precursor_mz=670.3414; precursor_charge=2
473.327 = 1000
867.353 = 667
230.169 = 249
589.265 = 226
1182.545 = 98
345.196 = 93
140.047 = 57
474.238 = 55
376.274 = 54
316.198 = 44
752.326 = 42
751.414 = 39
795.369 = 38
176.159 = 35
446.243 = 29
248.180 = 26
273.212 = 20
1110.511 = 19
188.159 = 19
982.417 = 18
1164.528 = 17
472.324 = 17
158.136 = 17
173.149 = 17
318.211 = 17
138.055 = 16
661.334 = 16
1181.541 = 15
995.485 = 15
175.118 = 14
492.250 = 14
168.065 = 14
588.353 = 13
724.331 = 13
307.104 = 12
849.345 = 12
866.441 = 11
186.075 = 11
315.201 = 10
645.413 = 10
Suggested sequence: [TMT6plex]-DEDYDPK[TMT6plex]
Posterior probability: 0.99
Mods: a TMT 6/10/11-plex tag on the N-terminus and a TMT 6/10/11-plex tag on K7
Molecular formula: C53[13C]8H92N10[15N]2O21
Precursor error: -2.0 ppm
Matched intensity: 81%
Backbone bonds with an ion: 6 of 6
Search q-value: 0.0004
Protein: EF-hand domain-containing protein (NEMVEDRAFT_v1g98857, A7RZI2)
Protein's organism: Nematostella vectensis
Order not fixed by the main ion series: none
Identified fragments:
- y1, 376.274
- y2, 473.327
- y3, 588.353
- y4, 751.414
- y5, 866.441
- y6, 995.485
- b1, 345.196
- b2, 474.238
- b3, 589.265
- b4, 752.326
- b5, 867.353
- b5-H2O, 849.345
- a2, 446.243
- a4, 724.331
- precursor-H2O++, 661.334
- whole tag, 230.169

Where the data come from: The sample derives from Nematostella vectensis. Sample details: material: decellularized mesoglea (extracellular matrix). The peptides come from proteins digested with trypsin. Mass spectrometer: Q Exactive.